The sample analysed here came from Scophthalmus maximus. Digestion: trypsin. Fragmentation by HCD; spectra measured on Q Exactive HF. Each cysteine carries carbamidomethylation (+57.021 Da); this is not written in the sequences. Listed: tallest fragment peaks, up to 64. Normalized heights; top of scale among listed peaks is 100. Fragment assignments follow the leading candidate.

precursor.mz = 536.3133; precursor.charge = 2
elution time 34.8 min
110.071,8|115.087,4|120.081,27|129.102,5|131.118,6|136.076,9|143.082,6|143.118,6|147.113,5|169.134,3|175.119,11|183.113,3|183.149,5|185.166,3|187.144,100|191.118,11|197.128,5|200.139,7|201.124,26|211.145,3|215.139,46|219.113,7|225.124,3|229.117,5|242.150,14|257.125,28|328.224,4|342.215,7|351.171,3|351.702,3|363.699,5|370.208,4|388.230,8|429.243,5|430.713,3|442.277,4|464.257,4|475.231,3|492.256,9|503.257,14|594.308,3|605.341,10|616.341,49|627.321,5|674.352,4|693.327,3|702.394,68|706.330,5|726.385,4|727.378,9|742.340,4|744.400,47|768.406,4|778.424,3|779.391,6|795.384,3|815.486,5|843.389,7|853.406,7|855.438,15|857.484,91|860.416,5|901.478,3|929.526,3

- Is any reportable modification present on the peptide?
  No, none.

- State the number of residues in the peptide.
  It contains 9 residues.

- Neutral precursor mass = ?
  Applying (m/z − 1.00728) × 2 yields 1070.612 Da.

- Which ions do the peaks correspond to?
  y(1) (175.119), a(2) (187.144), b(2)-H2O (197.128), internal LD-CO (201.124), b(2) (215.139), internal LD (229.117), internal LQ (242.150), b(3) (328.224), y(6)-H2O^2+ (363.699), y(3) (388.230), y(7)^2+ (429.243), y(4) (503.257), y(5) (616.341), y(6)-H2O (726.385), y(6)-NH3 (727.378), y(6) (744.400), y(7) (857.484)

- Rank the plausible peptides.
  TILQLDNVR - 99%
Another precursor seems to contribute: AFSYYGPLR [z=2] - b(2) (219.113), y(4) (442.277), y(5) (605.341), y(6) (768.406), y(7) (855.438)